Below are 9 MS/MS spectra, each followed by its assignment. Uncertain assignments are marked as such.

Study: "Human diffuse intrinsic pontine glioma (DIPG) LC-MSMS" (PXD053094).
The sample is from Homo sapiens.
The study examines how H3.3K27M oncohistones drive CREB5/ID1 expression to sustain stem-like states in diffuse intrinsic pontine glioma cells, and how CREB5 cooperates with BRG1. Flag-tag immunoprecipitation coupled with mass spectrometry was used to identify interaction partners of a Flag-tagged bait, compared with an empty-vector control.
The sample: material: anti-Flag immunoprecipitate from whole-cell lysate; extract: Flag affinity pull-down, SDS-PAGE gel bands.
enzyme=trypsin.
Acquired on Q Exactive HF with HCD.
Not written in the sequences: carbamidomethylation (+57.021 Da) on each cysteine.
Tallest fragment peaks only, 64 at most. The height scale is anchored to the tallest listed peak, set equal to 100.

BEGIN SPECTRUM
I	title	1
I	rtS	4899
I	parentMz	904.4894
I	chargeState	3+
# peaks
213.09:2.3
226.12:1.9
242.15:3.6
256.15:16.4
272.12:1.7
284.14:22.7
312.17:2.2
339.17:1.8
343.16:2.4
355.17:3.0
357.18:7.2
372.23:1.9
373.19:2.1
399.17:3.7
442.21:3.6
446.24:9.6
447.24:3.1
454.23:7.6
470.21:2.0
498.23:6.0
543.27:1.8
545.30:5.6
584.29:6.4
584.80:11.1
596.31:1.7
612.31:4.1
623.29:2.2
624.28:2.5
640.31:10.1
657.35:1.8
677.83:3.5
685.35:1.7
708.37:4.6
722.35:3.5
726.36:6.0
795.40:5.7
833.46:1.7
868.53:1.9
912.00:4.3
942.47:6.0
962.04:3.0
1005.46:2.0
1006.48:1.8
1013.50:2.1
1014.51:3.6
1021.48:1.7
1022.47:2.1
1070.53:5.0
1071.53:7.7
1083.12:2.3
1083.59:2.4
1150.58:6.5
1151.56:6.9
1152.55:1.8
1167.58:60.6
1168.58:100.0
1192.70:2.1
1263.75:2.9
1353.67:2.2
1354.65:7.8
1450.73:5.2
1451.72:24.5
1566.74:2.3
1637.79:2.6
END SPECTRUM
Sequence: unknown

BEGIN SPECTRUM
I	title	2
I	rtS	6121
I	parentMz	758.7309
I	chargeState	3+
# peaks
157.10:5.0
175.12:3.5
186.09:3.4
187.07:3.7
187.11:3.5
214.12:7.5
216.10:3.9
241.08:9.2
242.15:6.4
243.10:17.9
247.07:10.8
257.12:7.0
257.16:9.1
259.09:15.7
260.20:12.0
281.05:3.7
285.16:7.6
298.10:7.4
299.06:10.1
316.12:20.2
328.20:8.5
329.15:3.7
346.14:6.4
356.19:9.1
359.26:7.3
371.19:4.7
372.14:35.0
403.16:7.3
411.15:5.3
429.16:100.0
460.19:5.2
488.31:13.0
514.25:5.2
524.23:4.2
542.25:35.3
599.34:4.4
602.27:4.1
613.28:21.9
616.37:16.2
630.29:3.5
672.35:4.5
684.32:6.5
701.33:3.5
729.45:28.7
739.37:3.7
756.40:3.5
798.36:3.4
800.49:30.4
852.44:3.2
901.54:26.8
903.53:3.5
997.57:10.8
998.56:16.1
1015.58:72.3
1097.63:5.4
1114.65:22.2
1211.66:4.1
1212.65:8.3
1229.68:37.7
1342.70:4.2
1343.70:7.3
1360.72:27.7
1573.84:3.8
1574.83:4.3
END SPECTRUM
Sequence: no confident match

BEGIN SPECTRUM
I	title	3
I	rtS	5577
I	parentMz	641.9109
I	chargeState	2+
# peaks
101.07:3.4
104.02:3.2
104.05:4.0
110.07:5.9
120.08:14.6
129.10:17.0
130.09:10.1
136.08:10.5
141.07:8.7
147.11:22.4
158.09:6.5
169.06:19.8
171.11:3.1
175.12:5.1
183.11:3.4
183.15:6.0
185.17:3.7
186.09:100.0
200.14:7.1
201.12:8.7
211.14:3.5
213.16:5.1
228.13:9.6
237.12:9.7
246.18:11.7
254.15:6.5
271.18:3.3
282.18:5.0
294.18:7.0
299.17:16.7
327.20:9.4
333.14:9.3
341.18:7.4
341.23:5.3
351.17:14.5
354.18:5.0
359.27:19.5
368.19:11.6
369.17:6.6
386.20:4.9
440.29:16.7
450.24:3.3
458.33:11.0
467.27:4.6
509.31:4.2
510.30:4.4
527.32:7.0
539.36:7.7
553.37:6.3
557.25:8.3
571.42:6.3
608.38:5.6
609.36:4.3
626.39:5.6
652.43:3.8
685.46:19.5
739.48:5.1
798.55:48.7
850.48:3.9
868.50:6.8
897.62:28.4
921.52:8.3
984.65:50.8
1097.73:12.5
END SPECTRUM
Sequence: unknown

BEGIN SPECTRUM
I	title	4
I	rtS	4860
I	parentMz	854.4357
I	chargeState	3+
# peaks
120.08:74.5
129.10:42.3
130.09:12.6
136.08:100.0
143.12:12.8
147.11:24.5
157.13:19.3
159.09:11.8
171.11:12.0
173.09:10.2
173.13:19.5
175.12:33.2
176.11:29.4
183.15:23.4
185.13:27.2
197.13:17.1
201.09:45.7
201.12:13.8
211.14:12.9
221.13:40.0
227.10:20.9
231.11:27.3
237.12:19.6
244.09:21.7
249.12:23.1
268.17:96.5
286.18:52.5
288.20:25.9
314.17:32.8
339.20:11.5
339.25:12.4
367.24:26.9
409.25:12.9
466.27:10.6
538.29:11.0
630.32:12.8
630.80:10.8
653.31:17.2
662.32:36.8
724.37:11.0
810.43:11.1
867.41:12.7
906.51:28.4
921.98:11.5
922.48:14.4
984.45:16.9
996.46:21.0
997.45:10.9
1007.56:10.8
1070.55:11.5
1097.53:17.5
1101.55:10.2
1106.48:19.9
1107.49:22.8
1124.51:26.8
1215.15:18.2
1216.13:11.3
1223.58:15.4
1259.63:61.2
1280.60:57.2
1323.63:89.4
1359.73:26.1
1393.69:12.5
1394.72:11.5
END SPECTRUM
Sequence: none found

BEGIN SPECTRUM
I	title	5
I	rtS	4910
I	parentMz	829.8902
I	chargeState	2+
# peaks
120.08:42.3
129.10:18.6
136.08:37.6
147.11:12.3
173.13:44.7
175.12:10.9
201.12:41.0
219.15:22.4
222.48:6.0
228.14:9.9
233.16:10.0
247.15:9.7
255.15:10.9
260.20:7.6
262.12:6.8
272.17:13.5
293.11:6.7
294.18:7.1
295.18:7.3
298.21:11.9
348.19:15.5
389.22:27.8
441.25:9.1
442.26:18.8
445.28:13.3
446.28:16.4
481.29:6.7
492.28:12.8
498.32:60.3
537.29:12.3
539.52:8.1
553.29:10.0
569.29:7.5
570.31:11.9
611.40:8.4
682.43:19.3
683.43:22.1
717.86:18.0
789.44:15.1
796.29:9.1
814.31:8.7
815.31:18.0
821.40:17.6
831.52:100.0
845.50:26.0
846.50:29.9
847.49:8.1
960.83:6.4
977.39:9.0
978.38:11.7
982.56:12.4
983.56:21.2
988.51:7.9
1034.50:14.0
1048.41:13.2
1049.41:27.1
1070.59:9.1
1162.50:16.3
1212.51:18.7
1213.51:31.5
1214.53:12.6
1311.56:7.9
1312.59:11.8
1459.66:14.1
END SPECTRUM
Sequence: unknown

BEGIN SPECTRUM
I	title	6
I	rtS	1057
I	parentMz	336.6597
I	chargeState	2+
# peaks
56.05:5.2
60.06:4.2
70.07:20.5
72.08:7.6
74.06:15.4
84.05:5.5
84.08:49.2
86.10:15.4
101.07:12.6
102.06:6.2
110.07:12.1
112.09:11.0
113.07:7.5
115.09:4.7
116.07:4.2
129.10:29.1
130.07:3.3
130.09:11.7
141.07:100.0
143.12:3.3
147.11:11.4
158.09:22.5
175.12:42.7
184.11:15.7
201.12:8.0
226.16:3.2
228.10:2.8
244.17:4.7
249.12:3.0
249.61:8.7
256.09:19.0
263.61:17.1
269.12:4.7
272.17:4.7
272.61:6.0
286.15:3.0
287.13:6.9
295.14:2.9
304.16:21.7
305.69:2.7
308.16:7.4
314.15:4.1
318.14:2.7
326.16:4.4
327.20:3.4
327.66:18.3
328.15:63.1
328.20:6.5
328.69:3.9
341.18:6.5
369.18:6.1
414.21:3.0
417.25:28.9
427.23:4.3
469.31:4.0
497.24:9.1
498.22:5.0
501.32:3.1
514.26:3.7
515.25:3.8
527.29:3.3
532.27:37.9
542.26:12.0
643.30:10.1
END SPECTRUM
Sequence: unidentified

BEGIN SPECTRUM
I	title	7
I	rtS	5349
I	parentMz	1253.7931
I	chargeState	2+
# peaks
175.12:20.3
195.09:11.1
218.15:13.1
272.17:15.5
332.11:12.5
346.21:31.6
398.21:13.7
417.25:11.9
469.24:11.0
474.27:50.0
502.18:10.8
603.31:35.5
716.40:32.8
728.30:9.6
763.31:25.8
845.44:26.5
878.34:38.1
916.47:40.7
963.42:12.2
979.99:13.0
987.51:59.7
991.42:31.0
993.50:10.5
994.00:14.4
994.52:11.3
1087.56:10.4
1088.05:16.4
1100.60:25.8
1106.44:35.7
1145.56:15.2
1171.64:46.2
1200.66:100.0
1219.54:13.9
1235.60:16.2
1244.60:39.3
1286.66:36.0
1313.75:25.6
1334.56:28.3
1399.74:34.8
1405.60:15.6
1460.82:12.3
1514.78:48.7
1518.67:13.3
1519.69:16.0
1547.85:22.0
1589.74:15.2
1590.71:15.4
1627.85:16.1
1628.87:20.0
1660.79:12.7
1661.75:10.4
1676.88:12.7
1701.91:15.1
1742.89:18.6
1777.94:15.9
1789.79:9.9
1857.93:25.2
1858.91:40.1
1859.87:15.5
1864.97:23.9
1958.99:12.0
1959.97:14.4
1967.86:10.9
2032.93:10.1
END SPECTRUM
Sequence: no peptide assigned

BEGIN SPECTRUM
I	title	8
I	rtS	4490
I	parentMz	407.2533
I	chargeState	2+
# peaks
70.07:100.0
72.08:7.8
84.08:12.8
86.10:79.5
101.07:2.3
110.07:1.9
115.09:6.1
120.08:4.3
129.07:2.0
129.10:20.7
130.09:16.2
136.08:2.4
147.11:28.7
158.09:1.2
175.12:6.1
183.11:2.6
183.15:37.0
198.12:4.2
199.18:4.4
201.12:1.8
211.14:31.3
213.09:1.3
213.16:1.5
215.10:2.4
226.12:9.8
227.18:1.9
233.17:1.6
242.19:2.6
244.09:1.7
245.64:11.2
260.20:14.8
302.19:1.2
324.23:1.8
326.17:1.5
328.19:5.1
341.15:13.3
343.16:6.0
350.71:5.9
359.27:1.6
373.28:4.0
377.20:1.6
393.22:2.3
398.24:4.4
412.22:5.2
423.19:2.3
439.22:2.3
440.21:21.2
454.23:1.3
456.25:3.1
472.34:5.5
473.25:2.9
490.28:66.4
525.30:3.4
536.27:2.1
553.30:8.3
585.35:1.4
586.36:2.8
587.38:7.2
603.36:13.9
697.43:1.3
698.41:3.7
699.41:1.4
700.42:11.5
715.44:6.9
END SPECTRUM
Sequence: LPLPAFR (65%)
Ions assigned: immonium P at 70.07, immonium L/I at 86.10, y4 at 490.28, a2 at 183.15, b2 at 211.14, y5 at 603.36, y6 at 700.42, y4(2+) at 245.64, y1 at 175.12, y6(2+) at 350.71, immonium F at 120.08, y4-NH3 at 473.25, y3 at 393.22, b3 at 324.23, y5(2+) at 302.19, y1-NH3 at 158.09

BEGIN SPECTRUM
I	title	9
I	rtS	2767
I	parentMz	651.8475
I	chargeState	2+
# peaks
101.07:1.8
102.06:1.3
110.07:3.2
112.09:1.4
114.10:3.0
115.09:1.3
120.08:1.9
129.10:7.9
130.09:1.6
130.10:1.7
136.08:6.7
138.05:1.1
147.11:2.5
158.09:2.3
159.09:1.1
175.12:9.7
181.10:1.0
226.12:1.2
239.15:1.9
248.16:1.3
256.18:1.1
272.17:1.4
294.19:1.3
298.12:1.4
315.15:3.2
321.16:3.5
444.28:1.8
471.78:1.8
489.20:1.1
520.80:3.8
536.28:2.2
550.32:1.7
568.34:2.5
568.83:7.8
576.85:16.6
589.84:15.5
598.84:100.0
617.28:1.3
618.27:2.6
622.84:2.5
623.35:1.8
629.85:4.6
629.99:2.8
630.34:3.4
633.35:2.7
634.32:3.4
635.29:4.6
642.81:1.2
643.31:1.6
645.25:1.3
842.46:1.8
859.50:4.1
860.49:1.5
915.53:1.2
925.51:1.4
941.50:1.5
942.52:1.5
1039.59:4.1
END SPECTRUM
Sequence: no peptide assigned